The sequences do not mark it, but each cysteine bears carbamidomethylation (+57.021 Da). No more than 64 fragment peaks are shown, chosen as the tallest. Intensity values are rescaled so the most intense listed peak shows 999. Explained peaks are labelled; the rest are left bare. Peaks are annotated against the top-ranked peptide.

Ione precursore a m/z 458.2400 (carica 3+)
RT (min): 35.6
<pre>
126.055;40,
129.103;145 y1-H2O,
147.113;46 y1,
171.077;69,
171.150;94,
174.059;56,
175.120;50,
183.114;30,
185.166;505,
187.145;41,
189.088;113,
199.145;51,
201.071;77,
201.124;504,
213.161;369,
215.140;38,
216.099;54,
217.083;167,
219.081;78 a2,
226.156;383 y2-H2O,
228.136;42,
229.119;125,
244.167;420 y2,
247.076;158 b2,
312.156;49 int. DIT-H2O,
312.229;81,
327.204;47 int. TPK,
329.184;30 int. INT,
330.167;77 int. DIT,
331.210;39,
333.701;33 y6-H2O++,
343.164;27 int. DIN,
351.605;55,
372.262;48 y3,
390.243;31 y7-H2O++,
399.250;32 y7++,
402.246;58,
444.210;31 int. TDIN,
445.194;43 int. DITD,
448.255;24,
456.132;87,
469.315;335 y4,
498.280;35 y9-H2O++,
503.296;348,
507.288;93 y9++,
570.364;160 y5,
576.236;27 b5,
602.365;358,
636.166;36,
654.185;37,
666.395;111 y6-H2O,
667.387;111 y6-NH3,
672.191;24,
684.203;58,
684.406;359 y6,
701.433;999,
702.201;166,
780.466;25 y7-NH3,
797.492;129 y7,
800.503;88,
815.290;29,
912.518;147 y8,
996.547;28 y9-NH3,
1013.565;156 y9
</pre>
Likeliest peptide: MDITDINTPKPK
How sure: 90%
Formula: C59H101N15O20S
Theoretical neutral mass: 1371.7068 Da
Precursor mass error: -6.3 ppm
Intensity explained: 41%
Backbone bonds with an ion: 10 of 11
Protein's organism: Homo sapiens
Precursor neutral mass: 1371.698 Da

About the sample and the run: The sample was taken from Homo sapiens. The technique used to fragment the peptides was HCD.